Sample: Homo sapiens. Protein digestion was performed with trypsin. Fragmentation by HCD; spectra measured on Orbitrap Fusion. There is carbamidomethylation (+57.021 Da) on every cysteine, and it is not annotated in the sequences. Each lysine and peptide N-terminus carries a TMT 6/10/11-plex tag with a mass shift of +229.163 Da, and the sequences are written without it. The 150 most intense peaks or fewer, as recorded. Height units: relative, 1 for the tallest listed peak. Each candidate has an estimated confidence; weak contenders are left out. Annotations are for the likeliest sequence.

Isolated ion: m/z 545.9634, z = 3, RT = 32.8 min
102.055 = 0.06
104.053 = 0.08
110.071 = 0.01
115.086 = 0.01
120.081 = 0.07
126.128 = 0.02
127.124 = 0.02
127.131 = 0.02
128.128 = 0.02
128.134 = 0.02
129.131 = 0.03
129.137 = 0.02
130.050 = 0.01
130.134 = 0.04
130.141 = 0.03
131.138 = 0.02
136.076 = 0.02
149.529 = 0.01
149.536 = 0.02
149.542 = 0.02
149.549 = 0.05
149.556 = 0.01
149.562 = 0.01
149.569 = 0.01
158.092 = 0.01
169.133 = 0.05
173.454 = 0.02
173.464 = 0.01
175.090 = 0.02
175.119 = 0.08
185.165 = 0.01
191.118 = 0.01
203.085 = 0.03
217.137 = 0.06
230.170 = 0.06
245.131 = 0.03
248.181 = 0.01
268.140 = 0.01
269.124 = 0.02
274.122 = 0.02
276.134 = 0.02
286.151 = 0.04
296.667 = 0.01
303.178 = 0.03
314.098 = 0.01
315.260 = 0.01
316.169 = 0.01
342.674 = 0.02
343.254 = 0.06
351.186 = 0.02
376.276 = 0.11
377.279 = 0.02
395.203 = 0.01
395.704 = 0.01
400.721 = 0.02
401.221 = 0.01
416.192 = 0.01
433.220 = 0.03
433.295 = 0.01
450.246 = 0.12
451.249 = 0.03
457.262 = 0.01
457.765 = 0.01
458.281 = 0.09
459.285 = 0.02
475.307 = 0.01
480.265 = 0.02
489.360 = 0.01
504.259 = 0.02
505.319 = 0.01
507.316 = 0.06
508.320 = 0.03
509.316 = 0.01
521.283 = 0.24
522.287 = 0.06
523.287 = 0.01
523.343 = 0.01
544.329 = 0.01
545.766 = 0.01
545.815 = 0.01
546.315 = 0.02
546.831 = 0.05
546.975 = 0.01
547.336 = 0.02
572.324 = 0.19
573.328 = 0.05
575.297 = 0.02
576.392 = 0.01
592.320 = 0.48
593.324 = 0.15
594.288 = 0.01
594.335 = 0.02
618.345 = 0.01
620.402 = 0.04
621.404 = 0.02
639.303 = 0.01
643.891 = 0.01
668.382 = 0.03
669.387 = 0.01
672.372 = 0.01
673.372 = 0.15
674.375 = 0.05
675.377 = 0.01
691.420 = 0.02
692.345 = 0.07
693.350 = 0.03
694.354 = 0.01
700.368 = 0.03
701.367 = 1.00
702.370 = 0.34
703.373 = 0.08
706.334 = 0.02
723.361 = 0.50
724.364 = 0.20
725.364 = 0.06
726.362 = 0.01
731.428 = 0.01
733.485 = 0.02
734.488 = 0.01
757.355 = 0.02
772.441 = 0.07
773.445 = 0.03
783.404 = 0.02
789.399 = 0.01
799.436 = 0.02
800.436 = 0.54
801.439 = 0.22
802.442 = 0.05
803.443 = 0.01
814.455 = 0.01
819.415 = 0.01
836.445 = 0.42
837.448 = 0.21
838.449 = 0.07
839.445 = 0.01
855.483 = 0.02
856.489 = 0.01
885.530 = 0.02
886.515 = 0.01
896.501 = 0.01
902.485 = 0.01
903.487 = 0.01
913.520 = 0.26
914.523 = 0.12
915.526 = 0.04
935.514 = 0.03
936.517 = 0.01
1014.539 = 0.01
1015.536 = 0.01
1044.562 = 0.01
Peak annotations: 102.055 immonium E; 104.053 immonium M; 120.081 immonium F; 126.128 tag reporter; 127.124 tag reporter; 127.131 tag reporter; 128.128 tag reporter; 128.134 tag reporter; 129.131 tag reporter; 129.137 tag reporter; 130.134 tag reporter; 130.141 tag reporter; 131.138 tag reporter; 158.092 y1-NH3+; 175.090 int(MA-CO); 175.119 y1+; 203.085 int(MA); 217.137 int(LM-CO); 230.170 cleaved tag; 245.131 int(LM); 274.122 int(MAA); 276.134 int(FQ); 286.151 y2-NH3+; 296.667 y5++; 303.178 y2+; 315.260 a1+; 316.169 int(LMA); 343.254 b1+; 433.220 y3-NH3+; 450.246 y3+; 451.249 y3+ 13C; 458.281 b2+; 459.285 b2+ 13C; 504.259 y4-NH3+; 521.283 y4+; 522.287 y4+ 13C; 523.287 y4+ 13C2; 544.329 a3+; 572.324 b3+; 573.328 b3+ 13C; 575.297 y5-NH3+; 592.320 y5+; 593.324 y5+ 13C; 673.372 a4+; 674.375 a4+ 13C; 675.377 a4+ 13C2; 701.367 b4+; 702.370 b4+ 13C; 703.373 b4+ 13C2; 706.334 y6-NH3+; 723.361 y6+; 724.364 y6+ 13C; 725.364 y6+ 13C2; 726.362 y6+ 13C3; 772.441 a5+; 773.445 a5+ 13C; 783.404 b5-NH3+; 800.436 b5+; 801.439 b5+ 13C; 802.442 b5+ 13C2; 803.443 b5+ 13C3; 819.415 y7-NH3+; 836.445 y7+; 837.448 y7+ 13C; 838.449 y7+ 13C2; 839.445 y7+ 13C3; 885.530 a6+; 896.501 b6-NH3+; 913.520 b6+; 914.523 b6+ 13C; 915.526 b6+ 13C2; 935.514 y8+; 936.517 y8+ 13C; 1044.562 b7+
Potential peptides: {"IDNEVLMAAFQR": 0.99}
Calculated mass: 1634.8653 Da; Intensity explained: 83%; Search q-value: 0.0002; Source protein: Protein mono-ADP-ribosyltransferase PARP9 (PARP9, Q8IXQ6); Observed mass: 1634.868 Da; Stretches of unproven order: none